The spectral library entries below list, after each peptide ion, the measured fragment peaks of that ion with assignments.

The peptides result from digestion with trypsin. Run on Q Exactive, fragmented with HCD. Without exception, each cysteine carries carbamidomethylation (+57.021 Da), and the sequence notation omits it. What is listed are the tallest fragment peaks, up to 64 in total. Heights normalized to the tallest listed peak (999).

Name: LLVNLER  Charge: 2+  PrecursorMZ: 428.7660
70.0396	12	?
70.0656	276	?
72.0813	297	V immonium
84.0812	18	?
86.0968	999	L/I immonium
91.9258	22	?
102.0552	21	E immonium
104.0531	24	?
112.0870	14	R-NH3 immonium
120.0807	13	?
123.1170	26	?
127.0865	13	?
136.0754	24	?
143.0938	18	?
147.1122	13	?
157.1332	33	?
158.0924	18	y1-NH3
169.0969	13	?
171.1121	13	?
175.1187	122	y1
184.1329	16	?
185.1281	31	?
185.1646	32	internal LV-CO
185.6258	14	?
199.1073	42	?
199.1801	363	a2
200.1390	14	?
200.6182	19	?
201.1229	14	?
202.1069	15	?
205.1001	18	?
213.1591	13	internal LV
214.1181	35	internal VN
216.1224	16	?
217.0813	23	?
227.1023	35	?
227.1749	177	b2
233.0946	21	?
240.1336	23	?
245.0759	18	?
258.1444	15	?
284.1237	12	?
284.6825	16	?
284.8512	13	?
285.1841	22	?
287.1344	15	y2-NH3
301.1868	43	?
303.1765	23	?
304.1605	18	y2
308.1958	12	?
327.2012	20	internal LVN
342.1765	31	?
353.2174	13	?
371.1739	14	?
400.2303	23	?
417.2451	23	y3
457.2507	88	?
514.2606	25	y4-NH3
531.2875	144	y4
586.2919	31	?
613.3270	12	y5-NH3
630.3555	300	y5
683.3451	40	?
743.4377	70	y6
Confidence: 99%

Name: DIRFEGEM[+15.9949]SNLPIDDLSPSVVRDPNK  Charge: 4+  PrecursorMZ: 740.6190
211.1440	187	internal LP
212.1028	107	internal PN
215.1388	89	?
229.1182	154	b2
243.1338	108	?
261.1556	75	y2
272.1235	61	internal SPS
316.1501	55	internal DLS
326.1708	251	internal PID
334.1065	86	internal GEM[+15.9949]
344.1448	151	internal IDD
349.1176	55	internal M[+15.9949]SN
358.2082	745	y3
385.2194	142	b3
431.1763	76	internal DDLS
441.1979	486	internal PIDD
497.7188	173	b8++
506.2831	139	y9++
526.2869	101	?
532.2285	59	b9-H2O++
549.7988	74	y10++
551.2933	221	y15+++
554.2819	126	internal PIDDL
566.2558	53	?
589.2516	74	b10-H2O++
606.3404	63	y11++
606.8425	72	y11++ M+1
622.7989	116	?
623.3026	146	?
629.3365	107	y5
641.3137	148	internal PIDDLS
647.8355	96	?
654.3569	99	internal PSVVRD
654.7978	294	b11++
661.3305	278	b5
663.8541	107	y12++
718.3516	111	b6
721.3671	274	y13++
728.4050	118	y6
774.3870	71	?
777.9094	154	y14++
817.9299	101	y15-NH3++
819.3983	58	a7
826.4358	999	y15++
847.3934	500	b7
882.9787	78	y16++
883.4714	140	?
914.5063	79	y8
994.4315	169	b8
994.5360	85	y9-NH3
1011.5580	774	y9
1081.4645	81	b9
1084.5271	98	?
1098.5898	401	y10
1131.5055	133	b10-CH4SO
1195.5042	424	b10
1211.6750	108	y11
1216.5948	102	?
1244.5898	70	b11-CH4SO
1280.5933	142	a11
1294.6646	288	?
1308.5876	196	b11
1326.7024	75	y12
1441.7284	168	y13
Confidence: 99%